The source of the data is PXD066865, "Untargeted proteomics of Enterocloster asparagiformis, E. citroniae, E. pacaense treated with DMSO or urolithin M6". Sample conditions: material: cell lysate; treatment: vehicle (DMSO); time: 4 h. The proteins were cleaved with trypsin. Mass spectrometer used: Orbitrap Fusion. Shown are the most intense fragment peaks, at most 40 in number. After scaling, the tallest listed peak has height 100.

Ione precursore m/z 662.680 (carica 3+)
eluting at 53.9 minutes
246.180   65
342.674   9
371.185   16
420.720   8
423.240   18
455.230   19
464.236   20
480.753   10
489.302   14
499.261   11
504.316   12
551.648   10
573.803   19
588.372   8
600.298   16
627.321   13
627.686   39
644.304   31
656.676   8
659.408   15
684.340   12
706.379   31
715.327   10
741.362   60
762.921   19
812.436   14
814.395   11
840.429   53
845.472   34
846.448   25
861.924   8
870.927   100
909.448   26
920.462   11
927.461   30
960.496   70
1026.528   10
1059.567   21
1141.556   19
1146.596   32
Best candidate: RNVEQGGVSVDGEAVKDVK
Chance of being right: 99%
Matched intensity: 78%
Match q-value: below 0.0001
Source protein: Tyrosine--tRNA ligase (tyrS, C0D589)
Position in protein: 362-380
Observed mass: 1985.018 Da
Residues the ladder does not order: R1-E4, G12-E13, K16-D17
What each peak is:
246.180: y2
489.302: y4
588.372: y5
659.408: y6
845.472: y8
423.240: y8 2+
960.496: y9
480.753: y9 2+
1059.567: y10
1146.596: y11
573.803: y11 2+
499.261: b4
627.321: b5
684.340: b6
342.674: b6 2+
741.362: b7
371.185: b7 2+
840.429: b8
420.720: b8 2+
927.461: b9
464.236: b9 2+
1026.528: b10
1141.556: b11
870.927: b17 2+
920.462: b18 2+
909.448: b9-H2O
455.230: b9-H2O 2+
861.924: b17-H2O 2+
812.436: a8
656.676: prec-H2O 3+